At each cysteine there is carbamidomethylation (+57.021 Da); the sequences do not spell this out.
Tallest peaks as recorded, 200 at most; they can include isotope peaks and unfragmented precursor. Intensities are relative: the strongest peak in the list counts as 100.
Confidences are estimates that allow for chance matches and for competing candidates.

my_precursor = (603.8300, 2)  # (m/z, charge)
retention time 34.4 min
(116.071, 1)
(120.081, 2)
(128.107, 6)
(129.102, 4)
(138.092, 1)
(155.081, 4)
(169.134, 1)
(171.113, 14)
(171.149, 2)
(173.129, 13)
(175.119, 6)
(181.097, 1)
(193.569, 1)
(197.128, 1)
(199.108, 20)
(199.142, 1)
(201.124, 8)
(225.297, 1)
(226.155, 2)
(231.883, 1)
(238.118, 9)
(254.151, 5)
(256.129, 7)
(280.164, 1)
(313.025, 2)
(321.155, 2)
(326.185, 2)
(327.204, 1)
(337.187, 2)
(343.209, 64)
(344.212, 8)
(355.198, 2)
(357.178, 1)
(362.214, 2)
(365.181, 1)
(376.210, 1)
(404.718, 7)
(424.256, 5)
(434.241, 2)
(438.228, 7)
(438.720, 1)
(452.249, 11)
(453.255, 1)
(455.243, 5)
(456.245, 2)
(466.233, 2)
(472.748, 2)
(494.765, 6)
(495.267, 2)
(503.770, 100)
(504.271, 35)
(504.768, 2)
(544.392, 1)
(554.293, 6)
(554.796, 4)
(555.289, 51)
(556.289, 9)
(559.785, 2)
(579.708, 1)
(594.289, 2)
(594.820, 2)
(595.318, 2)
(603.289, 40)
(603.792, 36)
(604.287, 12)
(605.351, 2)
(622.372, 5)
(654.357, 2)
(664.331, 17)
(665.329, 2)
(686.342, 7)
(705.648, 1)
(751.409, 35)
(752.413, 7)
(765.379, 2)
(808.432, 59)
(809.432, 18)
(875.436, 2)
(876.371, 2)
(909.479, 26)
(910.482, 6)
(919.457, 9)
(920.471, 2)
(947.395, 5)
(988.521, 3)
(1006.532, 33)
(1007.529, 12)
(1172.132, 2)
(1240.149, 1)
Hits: {"VTPTGPVPDPAR": "near certain"}
PTMs: none; Chemical formula: C53H87N15O17; Calculated monoisotopic mass: 1205.6404 Da; Source protein: GAS2-like protein 1 (GAS2L1, Q99501); Location: 538-549; Protein's organism: Homo sapiens; Neutral mass: 1205.645 Da; Stretches of unproven order: P8-D9, P10-A11
What each peak is: 155.081 [int GP], 169.134 [int PV-CO], 171.113 [int TP-CO], 173.129 [a2], 175.119 [y1], 181.097 [int TP-H2O], 197.128 [int PV], 199.108 [int TP], 201.124 [b2], 238.118 [int PTG-H2O], 254.151 [int GPV], 256.129 [int PTG], 280.164 [b3-H2O], 326.185 [y3-NH3], 343.209 [y3], 344.212 [y3 iso1], 355.198 [int TGPV], 357.178 [int TPTG], 376.210 [y7²⁺], 404.718 [y8²⁺], 452.249 [int PTGPV], 453.255 [int PTGPV iso1], 455.243 [y9²⁺], 494.765 [y10-H2O²⁺], 495.267 [y10-H2O²⁺ iso1], 503.770 [y10²⁺], 504.271 [y10²⁺ iso1], 504.768 [y10²⁺ iso2], 554.293 [y11²⁺], 554.796 [y11²⁺ iso1], 555.289 [y5], 556.289 [y5 iso1], 594.820 [precursor-H2O²⁺], 595.318 [precursor-H2O²⁺ iso1], 654.357 [y6], 751.409 [y7], 752.413 [y7 iso1], 808.432 [y8], 809.432 [y8 iso1], 909.479 [y9], 910.482 [y9 iso1], 988.521 [y10-H2O], 1006.532 [y10], 1007.529 [y10 iso1]

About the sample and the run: Species of origin: Homo sapiens. The fragmentation method was HCD.